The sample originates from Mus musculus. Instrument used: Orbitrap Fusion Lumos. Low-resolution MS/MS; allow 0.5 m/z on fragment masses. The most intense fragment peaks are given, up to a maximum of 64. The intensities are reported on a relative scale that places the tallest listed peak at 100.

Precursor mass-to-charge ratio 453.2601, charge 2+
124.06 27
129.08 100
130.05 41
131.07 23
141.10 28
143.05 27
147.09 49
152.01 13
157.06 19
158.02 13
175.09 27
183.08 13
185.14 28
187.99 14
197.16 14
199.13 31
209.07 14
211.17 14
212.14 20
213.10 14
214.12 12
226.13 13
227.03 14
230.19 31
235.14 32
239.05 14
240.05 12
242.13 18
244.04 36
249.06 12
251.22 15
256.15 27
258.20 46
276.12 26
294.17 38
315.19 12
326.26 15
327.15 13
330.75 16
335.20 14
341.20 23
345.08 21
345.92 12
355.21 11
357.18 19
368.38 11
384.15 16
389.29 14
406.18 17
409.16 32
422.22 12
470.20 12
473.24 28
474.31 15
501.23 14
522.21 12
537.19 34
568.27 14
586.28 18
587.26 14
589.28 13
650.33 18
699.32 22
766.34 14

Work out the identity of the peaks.
y1-18 129.08
b2 143.05
y1 147.09
b3 256.15
y2-18 276.12
y2 294.17
y3 409.16
y4 537.19
y5 650.33

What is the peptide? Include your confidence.
AALIKDM[Oxidation]K (high)

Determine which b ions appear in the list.
b2 and b3.

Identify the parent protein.
Heme oxygenase 2 (Hmox2, O70252), residues 106 to 113.

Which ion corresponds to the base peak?
The identity of the m/z 129.08 peak is y1-18: the last residue (K), charge 1+ after loss of water.